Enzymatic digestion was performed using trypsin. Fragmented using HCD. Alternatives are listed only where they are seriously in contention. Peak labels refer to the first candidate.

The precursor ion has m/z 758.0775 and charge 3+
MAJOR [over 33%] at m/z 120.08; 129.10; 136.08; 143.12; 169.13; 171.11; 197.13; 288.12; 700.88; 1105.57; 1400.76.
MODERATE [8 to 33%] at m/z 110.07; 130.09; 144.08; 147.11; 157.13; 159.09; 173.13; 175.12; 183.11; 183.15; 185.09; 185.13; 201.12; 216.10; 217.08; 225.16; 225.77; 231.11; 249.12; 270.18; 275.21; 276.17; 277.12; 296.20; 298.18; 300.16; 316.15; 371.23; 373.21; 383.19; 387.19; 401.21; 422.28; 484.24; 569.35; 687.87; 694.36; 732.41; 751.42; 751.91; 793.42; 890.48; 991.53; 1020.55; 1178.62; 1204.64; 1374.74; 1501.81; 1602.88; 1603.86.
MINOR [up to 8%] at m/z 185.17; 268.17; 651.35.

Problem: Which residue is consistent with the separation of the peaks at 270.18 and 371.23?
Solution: A gap of 101.05 fits threonine (T), residue mass 101.05.

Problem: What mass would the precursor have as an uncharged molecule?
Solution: Evaluating 3 × (m/z − 1.00728) gives 2271.211 Da.

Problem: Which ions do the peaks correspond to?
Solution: y1 +K 147.11; y2 +K 275.21; y3 +F 422.28; y4 +F 569.35; y5 +Y 732.41; y7 +SA 890.48; y8 +T 991.53; y9 +N 1105.57; y10 +V 1204.64; y12 +PV 1400.76; y12(2+) 700.88; y13 +T 1501.81; b2 +GI 171.11; b3 +V 270.18; b4 +T 371.23; y1-18 129.10; y1-17 130.09; y14-17(2+) 793.42; a2 143.12; AI-28 internal 157.13; PV-28 internal 169.13; VT-28 internal 173.13; VT-18 internal 183.11; AI internal 185.13; PV internal 197.13; VT internal 201.12; NT internal 216.10; TD internal 217.08; FK internal 276.17; TDA internal 288.12; PVV internal 296.20; TPV internal 298.18; DAI internal 300.16; VTD internal 316.15; VTDA internal 387.19; TDAI internal 401.21; immonium F 120.08; immonium Y 136.08

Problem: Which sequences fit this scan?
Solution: GIVTDAITTPVVNTSAYFFKK (firm, 99%)
Likely co-fragmented peptide: EFFSQFNPVSANIVFEDRK, 3+, precursor 758.71. Ions: b2 277.12; y5 694.36; y8 1020.55; y10 1178.62; y12 1374.74